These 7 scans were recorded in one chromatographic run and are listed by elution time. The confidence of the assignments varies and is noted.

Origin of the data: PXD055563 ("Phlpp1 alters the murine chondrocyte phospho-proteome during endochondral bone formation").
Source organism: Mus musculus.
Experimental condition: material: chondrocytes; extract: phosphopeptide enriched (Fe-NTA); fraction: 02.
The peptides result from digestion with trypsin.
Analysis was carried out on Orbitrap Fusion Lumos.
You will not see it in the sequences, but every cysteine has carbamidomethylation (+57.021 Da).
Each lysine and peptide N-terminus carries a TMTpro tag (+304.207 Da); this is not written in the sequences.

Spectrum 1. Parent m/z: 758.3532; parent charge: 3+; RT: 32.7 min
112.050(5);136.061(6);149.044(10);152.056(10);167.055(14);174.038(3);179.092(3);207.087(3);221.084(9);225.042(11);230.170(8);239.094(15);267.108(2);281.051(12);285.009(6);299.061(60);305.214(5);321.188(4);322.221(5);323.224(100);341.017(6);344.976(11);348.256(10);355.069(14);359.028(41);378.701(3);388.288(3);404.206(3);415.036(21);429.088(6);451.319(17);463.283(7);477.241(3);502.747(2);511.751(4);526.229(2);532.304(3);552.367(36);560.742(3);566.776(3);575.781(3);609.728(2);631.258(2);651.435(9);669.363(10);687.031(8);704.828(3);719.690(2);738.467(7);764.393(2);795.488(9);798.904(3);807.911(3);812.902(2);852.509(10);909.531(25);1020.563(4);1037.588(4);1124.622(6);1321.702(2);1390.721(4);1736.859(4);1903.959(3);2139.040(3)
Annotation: 451.319 y1 +K | 552.367 y2 +T | 651.435 y3 +V | 738.467 y4 +S | 795.488 y5 +G | 852.509 y6 +G | 909.531 y7 +G | 1037.588 y8 +Q | 1124.622 y9 +S | 463.283 b2 +AS | 1020.563 y8-NH3 | 1321.702 y11-H3PO4 | 532.304 b3-H3PO4 | 669.363 b4-H3PO4 | 378.701 b5-H3PO4++ | 526.229 b7-H3PO4++ | 609.728 b8-H2O++ | 348.256 a1 | 305.214 intact tag
Putative peptide: ASS(ph)HSS(ph)QSQGGGSVTK (toss-up, 55%); ASSHS(ph)S(ph)QSQGGGSVTK (long shot, 35%)

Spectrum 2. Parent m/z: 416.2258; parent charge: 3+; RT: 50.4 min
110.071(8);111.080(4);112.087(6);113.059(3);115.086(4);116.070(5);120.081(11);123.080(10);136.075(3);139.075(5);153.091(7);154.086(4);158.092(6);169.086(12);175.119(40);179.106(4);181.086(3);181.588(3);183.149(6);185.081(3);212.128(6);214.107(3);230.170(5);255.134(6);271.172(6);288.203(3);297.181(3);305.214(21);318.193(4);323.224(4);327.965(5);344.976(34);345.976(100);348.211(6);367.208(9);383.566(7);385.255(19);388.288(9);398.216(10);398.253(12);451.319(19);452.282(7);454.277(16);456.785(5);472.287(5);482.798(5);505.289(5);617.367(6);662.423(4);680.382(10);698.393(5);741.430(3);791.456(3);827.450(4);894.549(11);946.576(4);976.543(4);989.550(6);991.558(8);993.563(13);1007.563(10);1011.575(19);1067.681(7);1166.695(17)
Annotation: 175.119 y1 +R | 288.203 y2 +I | 385.255 y3 +P | 452.282 b1 +F | 348.211 b3++ +SR | 158.092 y1-NH3 | 454.277 y4-H3PO4 | 383.566 prec-H3PO4+++ | 112.087 imm R-NH3 | 120.081 imm F | 305.214 intact tag
Putative peptide: FSRS(ph)PIR (likely, 80%); FS(ph)RSPIR (long shot, 15%)

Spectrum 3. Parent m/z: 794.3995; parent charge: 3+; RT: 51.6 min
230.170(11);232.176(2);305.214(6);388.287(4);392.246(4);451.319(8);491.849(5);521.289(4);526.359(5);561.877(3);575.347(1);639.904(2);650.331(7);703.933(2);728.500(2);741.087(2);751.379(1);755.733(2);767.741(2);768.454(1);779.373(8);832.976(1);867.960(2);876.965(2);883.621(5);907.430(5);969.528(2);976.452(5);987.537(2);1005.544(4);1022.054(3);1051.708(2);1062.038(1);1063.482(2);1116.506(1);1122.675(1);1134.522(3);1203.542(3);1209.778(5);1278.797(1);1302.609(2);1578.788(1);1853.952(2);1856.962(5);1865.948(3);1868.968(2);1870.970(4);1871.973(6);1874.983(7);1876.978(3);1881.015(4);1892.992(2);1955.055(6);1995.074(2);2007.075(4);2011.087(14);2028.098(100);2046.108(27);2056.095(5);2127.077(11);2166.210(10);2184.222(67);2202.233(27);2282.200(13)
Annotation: 451.319 y1 +K | 883.621 y2 +K | 491.849 y3++ +V | 575.347 y4++ +S(ph) | 392.246 b1 +S | 521.289 b2 +E | 650.331 b3 +E | 779.373 b4 +E | 907.430 b5 +Q | 1051.708 y4-H3PO4 | 526.359 y4-H3PO4++ | 561.877 y5-H3PO4++ | 1209.778 y6-H3PO4 | 976.452 b6-H3PO4 | 1063.482 b7-H3PO4 | 1134.522 b8-H3PO4 | 751.379 a4 | 305.214 intact tag
Putative peptide: SEEEQS(ph)SAS(ph)VKK (very likely, 95%)
Modified residues: phosphorylation on S6 and phosphorylation on S9; Formula: C76[13C]21H166N18[15N]6O39P2; Calculated mass: 2380.1746 Da; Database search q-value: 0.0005

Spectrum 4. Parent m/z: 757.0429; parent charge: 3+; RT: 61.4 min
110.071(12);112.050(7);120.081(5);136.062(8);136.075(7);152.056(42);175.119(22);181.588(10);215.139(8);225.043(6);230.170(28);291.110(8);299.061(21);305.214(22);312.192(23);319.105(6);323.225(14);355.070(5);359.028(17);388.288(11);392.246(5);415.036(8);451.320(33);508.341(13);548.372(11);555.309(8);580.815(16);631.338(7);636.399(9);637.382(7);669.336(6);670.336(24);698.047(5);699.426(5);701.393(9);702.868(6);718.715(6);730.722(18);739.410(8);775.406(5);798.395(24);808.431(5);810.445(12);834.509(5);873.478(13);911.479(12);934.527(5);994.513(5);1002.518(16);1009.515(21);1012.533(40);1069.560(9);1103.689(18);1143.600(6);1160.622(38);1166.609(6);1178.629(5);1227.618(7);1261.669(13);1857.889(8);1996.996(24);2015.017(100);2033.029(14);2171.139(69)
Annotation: none
Putative peptide: none found

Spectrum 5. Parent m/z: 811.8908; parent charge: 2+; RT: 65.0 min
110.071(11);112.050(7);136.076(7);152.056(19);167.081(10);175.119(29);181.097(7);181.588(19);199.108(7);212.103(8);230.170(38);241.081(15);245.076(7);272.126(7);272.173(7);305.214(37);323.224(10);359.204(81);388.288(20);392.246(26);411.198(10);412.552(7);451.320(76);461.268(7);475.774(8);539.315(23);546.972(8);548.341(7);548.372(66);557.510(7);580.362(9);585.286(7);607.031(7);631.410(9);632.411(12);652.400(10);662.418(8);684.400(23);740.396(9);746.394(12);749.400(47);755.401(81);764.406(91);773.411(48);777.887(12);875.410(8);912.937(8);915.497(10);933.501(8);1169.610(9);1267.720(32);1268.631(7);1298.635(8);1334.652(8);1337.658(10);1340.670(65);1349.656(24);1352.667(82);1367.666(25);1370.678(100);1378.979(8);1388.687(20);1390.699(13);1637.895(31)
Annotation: 175.119 y1 +R | 359.204 y3 +PS | 392.246 b1 +S | 539.315 b2 +F | 652.400 b3 +I | 305.214 intact tag
Putative peptide: SFIS(ph)SSPSSPSR (long shot, 30%); SFISSSPSS(ph)PSR (long shot, 20%); SFISSS(ph)PSSPSR (long shot, 15%); SFISS(ph)SPSSPSR (long shot, 15%); something unlisted (long shot, 20%)

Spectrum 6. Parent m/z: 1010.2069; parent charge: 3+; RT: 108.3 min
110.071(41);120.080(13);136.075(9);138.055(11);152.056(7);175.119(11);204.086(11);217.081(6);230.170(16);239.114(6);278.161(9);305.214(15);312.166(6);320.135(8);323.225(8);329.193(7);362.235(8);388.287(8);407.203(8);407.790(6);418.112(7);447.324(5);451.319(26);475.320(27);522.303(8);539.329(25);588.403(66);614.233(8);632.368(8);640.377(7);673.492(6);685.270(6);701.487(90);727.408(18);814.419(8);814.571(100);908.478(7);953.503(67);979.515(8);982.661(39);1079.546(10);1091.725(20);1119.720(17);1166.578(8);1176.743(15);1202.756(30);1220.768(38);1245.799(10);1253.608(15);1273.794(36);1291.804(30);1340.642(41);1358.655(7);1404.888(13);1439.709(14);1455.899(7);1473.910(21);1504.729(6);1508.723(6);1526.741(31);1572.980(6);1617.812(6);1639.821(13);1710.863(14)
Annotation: 175.119 y1 +R | 329.193 y3 +GP | 539.329 y5 +PL | 640.377 y6 +T | 727.408 y7 +S | 953.503 y9 +PE | 362.235 b1 +G | 475.320 b2 +I | 588.403 b3 +L | 701.487 b4 +I | 814.571 b5 +L | 982.661 b7 +PA | 1119.720 b8 +H | 1220.768 b9 +T | 1291.804 b10 +A | 1404.888 b11 +L | 312.166 y3-NH3 | 522.303 y5-NH3 | 1079.546 y11-H3PO4 | 1166.578 y12-H3PO4 | 1253.608 y13-H3PO4 | 1340.642 y14-H3PO4 | 1439.709 y15-H3PO4 | 1526.741 y16-H3PO4 | 1639.821 y17-H3PO4 | 1710.863 y18-H3PO4 | 1202.756 b9-H2O | 1273.794 b10-H2O | 1473.910 b12-H2O | 1572.980 b13-H2O | 447.324 a2 | 673.492 a4 | 1091.725 a8 | 217.081 ES internal | 239.114 HT internal | 407.203 PAHT internal | 110.071 imm H | 305.214 intact tag
Putative peptide: GILILPAHTALSVSSSGS(ph)PESTPLGPR (very likely, 95%)
Modified residues: phosphorylation on S18; Formula: C124[13C]7H220N33[15N]2O44P; Calculated mass: 3027.5967 Da

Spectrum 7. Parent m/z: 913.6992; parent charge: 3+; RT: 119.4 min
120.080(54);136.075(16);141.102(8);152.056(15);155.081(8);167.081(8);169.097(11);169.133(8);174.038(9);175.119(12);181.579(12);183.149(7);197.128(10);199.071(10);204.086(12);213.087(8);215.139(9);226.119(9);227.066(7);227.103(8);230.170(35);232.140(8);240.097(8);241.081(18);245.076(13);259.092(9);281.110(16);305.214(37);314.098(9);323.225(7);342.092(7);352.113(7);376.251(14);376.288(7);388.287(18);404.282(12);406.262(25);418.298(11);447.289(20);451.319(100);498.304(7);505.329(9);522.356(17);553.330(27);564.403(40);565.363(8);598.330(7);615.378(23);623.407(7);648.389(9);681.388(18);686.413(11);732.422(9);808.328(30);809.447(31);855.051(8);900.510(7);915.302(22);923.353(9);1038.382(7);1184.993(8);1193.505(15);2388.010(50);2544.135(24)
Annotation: none
Putative peptide: no peptide assigned